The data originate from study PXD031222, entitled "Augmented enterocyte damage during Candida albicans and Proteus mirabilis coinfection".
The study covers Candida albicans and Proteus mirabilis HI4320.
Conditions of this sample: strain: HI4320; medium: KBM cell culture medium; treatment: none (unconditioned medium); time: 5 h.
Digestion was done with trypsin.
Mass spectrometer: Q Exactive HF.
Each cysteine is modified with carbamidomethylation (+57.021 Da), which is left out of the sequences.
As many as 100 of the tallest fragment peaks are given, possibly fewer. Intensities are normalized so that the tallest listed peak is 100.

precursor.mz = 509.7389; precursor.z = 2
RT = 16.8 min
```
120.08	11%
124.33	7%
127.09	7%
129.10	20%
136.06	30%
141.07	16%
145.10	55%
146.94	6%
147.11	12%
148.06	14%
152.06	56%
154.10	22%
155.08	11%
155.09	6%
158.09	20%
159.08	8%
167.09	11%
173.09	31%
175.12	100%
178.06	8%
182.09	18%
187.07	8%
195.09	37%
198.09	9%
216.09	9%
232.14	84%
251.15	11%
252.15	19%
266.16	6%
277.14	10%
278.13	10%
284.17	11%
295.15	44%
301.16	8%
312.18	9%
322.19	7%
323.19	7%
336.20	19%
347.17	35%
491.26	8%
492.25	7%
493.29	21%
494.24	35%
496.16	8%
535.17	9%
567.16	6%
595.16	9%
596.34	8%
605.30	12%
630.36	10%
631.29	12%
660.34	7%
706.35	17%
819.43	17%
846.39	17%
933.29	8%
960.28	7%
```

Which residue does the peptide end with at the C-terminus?
R, that is, arginine.

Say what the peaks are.
imm. F (120.08), internal-SA-H2O (141.07), a2 (145.10), b2-H2O (155.08), y1-NH3 (158.09), internal-SA (159.08), b2 (173.09), y1 (175.12), y2 (232.14), y3 (347.17), y4 (494.24), y5 (631.29), y8 (846.39)

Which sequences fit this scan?
TAGSAHFN[+0.9840]GR, 99%

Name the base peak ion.
That's y1 at m/z 175.12, in other words the last residue (R), charge 1+.

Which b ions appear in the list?
b2.